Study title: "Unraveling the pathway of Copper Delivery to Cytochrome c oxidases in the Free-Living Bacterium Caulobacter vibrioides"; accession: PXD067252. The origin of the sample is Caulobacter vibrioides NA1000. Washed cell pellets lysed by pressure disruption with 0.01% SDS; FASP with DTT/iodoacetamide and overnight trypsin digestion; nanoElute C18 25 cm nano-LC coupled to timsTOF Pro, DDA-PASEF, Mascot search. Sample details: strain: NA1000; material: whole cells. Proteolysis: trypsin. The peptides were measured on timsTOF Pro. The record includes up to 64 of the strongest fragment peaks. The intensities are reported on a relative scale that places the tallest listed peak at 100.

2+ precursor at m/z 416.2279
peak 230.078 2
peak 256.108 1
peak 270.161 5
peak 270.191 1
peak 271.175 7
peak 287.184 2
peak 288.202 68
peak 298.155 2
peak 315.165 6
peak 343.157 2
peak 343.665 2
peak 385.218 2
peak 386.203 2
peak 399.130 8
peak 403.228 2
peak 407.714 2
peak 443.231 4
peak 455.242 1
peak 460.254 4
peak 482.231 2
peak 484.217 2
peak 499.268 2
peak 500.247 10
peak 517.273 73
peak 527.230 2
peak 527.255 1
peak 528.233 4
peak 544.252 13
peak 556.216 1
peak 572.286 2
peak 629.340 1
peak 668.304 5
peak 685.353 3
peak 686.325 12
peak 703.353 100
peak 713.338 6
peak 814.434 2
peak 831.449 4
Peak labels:
  288.20 y2
  403.23 y3
  460.25 y4
  517.27 y5
  703.35 y6
  544.25 b5
  270.19 y2-18
  271.18 y2-17
  385.22 y3-18
  386.20 y3-17
  443.23 y4-17
  499.27 y5-18
  500.25 y5-17
  686.33 y6-17
  343.67 y6-17^2
  298.16 b2-17
  527.23 b5-17
  287.18 a2
  407.71 precursor-17^2
  831.45 precursor
  230.08 int. GGD
ID: KWGGDIR
How sure: confident
Mods: none
Formula: C37H58N12O10
Theoretical neutral mass: 830.4399 Da
Mass error: +1.6 ppm
Share of listed intensity explained: 86%
Bonds covered: 5 of 6
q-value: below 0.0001
Residues the ladder does not order: I6-R7